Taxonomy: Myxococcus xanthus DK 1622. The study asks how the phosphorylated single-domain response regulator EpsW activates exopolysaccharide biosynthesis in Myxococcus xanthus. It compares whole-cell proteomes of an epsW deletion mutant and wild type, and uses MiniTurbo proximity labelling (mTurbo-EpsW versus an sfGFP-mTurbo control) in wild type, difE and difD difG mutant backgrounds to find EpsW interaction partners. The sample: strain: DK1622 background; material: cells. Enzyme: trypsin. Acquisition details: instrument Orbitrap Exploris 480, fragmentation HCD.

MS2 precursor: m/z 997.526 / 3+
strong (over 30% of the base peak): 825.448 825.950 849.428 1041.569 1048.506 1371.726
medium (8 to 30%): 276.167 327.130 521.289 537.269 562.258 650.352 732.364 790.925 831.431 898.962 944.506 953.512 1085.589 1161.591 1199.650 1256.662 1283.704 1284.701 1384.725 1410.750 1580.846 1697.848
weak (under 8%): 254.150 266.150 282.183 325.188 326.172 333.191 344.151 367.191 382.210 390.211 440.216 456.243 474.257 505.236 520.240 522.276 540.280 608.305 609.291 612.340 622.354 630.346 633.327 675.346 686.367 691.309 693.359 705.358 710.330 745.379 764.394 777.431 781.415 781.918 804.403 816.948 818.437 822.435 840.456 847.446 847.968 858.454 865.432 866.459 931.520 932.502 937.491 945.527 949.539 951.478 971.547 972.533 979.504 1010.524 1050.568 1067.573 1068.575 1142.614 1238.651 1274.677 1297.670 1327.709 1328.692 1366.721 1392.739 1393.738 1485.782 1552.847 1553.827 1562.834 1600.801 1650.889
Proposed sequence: LSSSVGVDLLNPDLPVGAGGTPLVGIGGGDTR, moderate, 65% / LSSSVGVDLLNPDLPVGAGGTPLVGLGGGDTR, very low, 30%
These differ only by I and L, which have the same mass.
Ions assigned, assuming the first: 254.150 is internal PVG, 276.167 is y2+, 325.188 is internal LNP, 326.172 is internal PDL, 327.130 is internal NPD, 382.210 is internal PVGAG, 440.216 is internal LNPD, 456.243 is b5-H2O+, 474.257 is b5+, 505.236 is y5+, 521.289 is y11++, 562.258 is y6+, 612.340 is b7-H2O+, 630.346 is b7+, 675.346 is y7+, 732.364 is y8+, 745.379 is b8+, 781.918 is y18-H2O++, 790.925 is y18++, 831.431 is y9+, 840.456 is b9-H2O+, 858.454 is b9+, 944.506 is y10+, 953.512 is y21++, 971.547 is b10+, 1010.524 is y22++, 1041.569 is y11+, 1067.573 is b11-H2O+, 1068.575 is b11-NH3+, 1085.589 is b11+, 1142.614 is y12+, 1199.650 is y13+, 1238.651 is y14-H2O+, 1256.662 is y14+, 1297.670 is b13+, 1327.709 is y15+, 1366.721 is y16-H2O+, 1384.725 is y16+, 1392.739 is b14-H2O+, 1393.738 is b14-NH3+, 1410.750 is b14+, 1562.834 is y18-H2O+, 1580.846 is y18+